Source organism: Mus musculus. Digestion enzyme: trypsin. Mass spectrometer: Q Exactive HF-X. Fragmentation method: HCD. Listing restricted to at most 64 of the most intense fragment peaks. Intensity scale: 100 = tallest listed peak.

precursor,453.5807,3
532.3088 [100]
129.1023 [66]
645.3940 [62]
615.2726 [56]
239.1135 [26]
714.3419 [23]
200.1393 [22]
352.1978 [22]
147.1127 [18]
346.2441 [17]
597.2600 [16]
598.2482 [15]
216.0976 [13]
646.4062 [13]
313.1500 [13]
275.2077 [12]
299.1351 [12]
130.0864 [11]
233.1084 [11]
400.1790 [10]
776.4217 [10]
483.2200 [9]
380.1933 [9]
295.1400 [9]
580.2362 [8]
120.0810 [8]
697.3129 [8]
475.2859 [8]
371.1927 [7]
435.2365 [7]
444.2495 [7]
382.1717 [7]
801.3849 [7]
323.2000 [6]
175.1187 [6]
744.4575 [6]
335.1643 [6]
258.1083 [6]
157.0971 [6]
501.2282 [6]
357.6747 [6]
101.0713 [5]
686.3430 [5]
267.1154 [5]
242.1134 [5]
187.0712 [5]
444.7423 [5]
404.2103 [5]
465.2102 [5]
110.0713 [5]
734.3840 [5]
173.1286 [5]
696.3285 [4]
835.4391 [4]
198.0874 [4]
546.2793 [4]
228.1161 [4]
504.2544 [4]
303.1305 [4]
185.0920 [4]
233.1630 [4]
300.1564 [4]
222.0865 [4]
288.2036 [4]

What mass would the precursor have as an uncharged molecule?
1357.720 Da, i.e. (m/z − 1.00728) × 3.

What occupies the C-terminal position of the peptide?
Lysine, symbol K.

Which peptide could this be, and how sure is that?
QKLDNDLKQEK
Posterior probability: 0.99

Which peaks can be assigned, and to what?
532.3088 → y(4)
129.1023 → y(1)-H2O
645.3940 → y(5)
714.3419 → b(6)
147.1127 → y(1)
130.0864 → y(1)-NH3
120.0810 → b(2)-H2O^2+
697.3129 → b(6)-NH3
323.2000 → y(5)^2+
357.6747 → b(6)^2+
101.0713 → a(1)
686.3430 → a(6)
404.2103 → y(3)
696.3285 → b(6)-H2O